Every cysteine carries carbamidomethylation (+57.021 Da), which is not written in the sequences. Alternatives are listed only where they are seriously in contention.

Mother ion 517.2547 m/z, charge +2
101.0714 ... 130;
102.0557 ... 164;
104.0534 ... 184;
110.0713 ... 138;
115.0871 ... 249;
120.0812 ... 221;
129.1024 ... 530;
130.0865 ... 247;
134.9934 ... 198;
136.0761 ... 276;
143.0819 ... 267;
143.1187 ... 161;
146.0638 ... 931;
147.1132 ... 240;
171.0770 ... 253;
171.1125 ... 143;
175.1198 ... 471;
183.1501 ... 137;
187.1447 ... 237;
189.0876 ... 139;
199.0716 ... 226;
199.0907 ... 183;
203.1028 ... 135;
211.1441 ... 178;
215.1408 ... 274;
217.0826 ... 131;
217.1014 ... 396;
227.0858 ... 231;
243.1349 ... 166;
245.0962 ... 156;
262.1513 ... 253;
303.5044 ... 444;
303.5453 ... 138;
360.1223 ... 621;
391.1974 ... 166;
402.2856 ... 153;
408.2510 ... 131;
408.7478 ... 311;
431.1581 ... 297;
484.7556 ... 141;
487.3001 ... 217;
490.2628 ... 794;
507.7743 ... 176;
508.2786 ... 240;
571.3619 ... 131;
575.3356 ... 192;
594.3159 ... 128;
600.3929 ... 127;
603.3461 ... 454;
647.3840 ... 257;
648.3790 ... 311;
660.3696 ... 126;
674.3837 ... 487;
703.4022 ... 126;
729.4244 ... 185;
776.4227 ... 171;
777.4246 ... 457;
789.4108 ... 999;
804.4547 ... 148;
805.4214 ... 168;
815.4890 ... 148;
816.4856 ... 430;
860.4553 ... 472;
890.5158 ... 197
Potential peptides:
  [Delta:H(2)C(2)]-M[Oxidation]ADAIVESR (prob. 0.90)
Mods: an acetaldehyde adduct on the N-terminus and oxidation on M1
Share of listed intensity explained: 44%
Backbone bonds with an ion: 8 of 8
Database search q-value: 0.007
Observed mass: 1032.495 Da
Order not shown by the fragments: none
Ion assignments: 102.0557 -> immonium E | 104.0534 -> immonium M | 146.0638 -> a1 | 175.1198 -> y1 | 189.0876 -> int(ES-CO) | 199.0716 -> int(ES-H2O) | 217.0826 -> int(ES) | 217.1014 -> a2 | 227.0858 -> b2-H2O | 245.0962 -> b2 | 262.1513 -> y2 | 360.1223 -> b3 | 391.1974 -> y3 | 431.1581 -> b4 | 490.2628 -> y4 | 603.3461 -> y5 | 674.3837 -> y6 | 789.4108 -> y7 | 860.4553 -> y8

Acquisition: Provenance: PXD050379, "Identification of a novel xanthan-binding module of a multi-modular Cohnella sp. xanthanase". The origin of the sample is Cohnella sp. Conditions of this sample: strain: 56 VKM B-36720; genome: JAZDQE000000000; material: culture supernatant (secretome); extract: in-gel tryptic digest. Peptides were generated by digestion with trypsin. The instrument was Q Exactive HF, and the fragmentation method was HCD.